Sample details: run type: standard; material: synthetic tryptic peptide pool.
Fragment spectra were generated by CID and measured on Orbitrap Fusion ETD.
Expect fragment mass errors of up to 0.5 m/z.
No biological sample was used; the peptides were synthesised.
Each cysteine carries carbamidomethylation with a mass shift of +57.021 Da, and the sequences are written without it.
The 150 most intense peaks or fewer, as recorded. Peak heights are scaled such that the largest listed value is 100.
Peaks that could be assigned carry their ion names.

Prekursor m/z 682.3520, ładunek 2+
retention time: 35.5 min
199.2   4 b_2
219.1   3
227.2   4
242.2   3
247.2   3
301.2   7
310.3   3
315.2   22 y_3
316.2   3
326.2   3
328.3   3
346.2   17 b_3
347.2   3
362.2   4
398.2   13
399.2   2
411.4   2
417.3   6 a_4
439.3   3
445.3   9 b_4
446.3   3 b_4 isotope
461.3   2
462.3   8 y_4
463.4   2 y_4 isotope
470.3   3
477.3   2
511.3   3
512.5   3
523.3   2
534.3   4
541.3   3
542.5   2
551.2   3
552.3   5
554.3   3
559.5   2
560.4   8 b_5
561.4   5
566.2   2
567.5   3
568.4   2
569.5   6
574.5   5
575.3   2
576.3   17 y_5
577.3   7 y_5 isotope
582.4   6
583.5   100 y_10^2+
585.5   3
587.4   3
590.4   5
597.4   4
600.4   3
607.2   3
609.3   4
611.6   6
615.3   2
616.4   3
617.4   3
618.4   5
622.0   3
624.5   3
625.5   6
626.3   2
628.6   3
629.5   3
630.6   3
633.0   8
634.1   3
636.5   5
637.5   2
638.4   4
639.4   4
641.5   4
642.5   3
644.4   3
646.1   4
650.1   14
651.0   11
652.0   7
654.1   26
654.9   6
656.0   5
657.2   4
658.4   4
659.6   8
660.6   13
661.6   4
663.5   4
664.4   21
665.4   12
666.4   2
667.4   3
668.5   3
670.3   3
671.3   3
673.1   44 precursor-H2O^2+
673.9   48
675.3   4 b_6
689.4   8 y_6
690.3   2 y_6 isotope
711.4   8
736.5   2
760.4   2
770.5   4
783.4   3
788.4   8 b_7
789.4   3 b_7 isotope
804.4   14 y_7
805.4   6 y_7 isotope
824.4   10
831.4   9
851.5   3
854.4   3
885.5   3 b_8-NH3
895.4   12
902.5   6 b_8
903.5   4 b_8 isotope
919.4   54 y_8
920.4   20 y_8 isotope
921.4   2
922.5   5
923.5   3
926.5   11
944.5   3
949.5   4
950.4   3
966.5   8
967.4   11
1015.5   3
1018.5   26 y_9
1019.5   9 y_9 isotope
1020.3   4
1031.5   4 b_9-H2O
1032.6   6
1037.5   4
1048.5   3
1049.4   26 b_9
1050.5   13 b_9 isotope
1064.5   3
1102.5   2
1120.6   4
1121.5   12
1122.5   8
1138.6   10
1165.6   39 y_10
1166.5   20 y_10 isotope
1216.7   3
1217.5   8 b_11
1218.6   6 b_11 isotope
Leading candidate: VVFVDDLNM(ox)PAK
Assignment confidence: 0.99
Modifications: oxidation on M9; Monoisotopic mass: 1362.6853 Da; Precursor error: +3.0 ppm; Peptide ends: one end was not made by the enzyme